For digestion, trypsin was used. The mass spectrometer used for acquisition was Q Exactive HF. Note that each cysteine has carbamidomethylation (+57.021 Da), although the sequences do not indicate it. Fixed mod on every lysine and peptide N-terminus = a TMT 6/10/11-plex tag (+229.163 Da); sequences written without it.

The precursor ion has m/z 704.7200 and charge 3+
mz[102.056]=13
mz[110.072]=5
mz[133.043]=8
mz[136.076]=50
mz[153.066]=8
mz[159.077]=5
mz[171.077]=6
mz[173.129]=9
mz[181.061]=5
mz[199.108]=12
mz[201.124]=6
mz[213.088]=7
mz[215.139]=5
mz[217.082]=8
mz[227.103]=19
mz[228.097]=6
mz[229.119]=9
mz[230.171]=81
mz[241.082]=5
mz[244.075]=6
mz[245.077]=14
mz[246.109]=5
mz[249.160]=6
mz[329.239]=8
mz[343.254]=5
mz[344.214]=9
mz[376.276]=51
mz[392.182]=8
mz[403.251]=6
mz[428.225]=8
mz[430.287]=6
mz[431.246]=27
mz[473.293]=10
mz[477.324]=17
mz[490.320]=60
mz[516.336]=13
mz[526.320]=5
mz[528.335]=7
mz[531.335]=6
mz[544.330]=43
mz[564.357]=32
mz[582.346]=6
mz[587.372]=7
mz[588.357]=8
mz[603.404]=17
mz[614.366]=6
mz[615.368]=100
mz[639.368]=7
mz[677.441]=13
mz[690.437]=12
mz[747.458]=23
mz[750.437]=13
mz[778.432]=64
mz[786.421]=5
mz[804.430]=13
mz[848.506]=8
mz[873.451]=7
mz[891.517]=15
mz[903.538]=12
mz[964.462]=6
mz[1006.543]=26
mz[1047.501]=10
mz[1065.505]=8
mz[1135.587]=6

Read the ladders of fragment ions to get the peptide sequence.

Precursor m/z 704.7200, charge 3+, neutral mass 2111.138 Da.

From a start of water plus a proton (19.018), the y ions read from the C-terminal end:
y1 376.276: +357.258 = K(+229.16)
y2 490.320: +114.044 = N
y3 603.404: +113.084 = L/I
y4 690.437: +87.033 = S
y5 747.458: +57.021 = G
y6 848.506: +101.048 = T
Last y ion to MH+: 1263.64 = residues not identified by this step

b series from the N-terminal end, starting value H+ (1.007):
b1 344.214: +343.207 = N with the terminal +229.16
b2 431.246: +87.032 = S
b3 544.330: +113.084 = L/I
b4 615.368: +71.038 = A
b5 778.432: +163.064 = Y
b6 891.517: +113.085 = L/I
b7 1006.543: +115.026 = D
b8 1135.587: +129.044 = E

b 1135.587 plus y 848.506 differs from the neutral mass plus two protons by 129.06 = E

The sequence assigned to this spectrum is NSIAYLDEETGSLNK, and its computed mass is 2111.115 Da. The ladders do not distinguish L from I.

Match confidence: strong, 90%
Marked peaks:
- b4, 615.368
- cleaved tag, 230.171
- b5, 778.432
- y2, 490.320
- y1, 376.276
- imm Y, 136.076
- b3, 544.330
- b2, 431.246
- b7, 1006.543
- y5, 747.458
- y3, 603.404
- b6, 891.517
- internal-DE, 245.077
- a3, 516.336
- imm E, 102.056
- a5, 750.437
- y4, 690.437
- y2-NH3, 473.293
- b1, 344.214
- internal-LD, 229.119
- internal-SI-CO, 173.129
- y6, 848.506
- internal-DE-CO, 217.082
- internal-YLD, 392.182
- a4, 587.372
- internal-TGS-H2O, 228.097
- b8, 1135.587
- internal-SI, 201.124
- a2, 403.251
- b3-H2O, 526.320
- internal-TG, 159.077
- internal-TGS, 246.109